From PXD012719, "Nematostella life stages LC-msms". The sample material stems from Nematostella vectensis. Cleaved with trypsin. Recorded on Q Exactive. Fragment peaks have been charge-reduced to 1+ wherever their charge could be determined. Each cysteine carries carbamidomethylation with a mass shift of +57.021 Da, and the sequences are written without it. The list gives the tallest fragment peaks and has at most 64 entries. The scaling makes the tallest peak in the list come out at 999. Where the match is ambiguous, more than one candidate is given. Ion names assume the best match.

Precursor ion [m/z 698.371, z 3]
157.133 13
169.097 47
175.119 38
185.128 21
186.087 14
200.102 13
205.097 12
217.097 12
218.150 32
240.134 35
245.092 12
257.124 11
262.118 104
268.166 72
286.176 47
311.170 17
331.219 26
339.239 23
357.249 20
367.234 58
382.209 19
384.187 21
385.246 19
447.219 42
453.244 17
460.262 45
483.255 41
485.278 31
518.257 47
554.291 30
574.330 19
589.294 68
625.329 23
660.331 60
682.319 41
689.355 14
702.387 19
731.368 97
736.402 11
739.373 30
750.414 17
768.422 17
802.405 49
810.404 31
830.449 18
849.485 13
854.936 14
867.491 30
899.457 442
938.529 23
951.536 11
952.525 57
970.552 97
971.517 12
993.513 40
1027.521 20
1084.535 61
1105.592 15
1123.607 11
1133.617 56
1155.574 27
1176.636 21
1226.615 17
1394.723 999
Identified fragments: 218.150 y2 +AK, 447.219 y5 +GGD, 518.257 y6 +A, 589.294 y7 +A, 660.331 y8 +A, 731.368 y9 +A, 802.405 y10 +A, 899.457 y11 +P, 1027.521 y13 +GA, 1084.535 y14 +G, 1155.574 y15 +A, 1226.615 y16 +A, 854.936 y22++, 185.128 b2 +LA, 286.176 b3 +T, 385.246 b4 +V, 768.422 b9, 867.491 b10 +V, 938.529 b11 +A, 1123.607 b14 +AGG, 268.166 b3-H2O, 367.234 b4-H2O, 750.414 b9-H2O, 849.485 b10-H2O, 1105.592 b14-H2O, 1176.636 b15-H2O, 157.133 a2, 357.249 a4, 186.087 GGA internal, 200.102 AAG internal, 240.134 APA internal, 257.124 AAGG internal, 311.170 APAA internal, 382.209 PAAAA internal, 384.187 PTGGA internal, 453.244 PAAAAA internal, 483.255 PTGGAV internal
Top hit: LATVPTGGAVAAGGAPAAAAAGGDAK
How sure: high
Chemical formula: C89H149N27O31; Calculated monoisotopic mass: 2092.0913 Da; Intensity explained: 46%; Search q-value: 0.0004; Source protein: Large ribosomal subunit protein P2 (NEMVEDRAFT_v1g160310, A7RLY2); Taxon: Nematostella vectensis; Order not fixed by the main ion series: L1-A2, P5-A9, G22-D24, A25-K26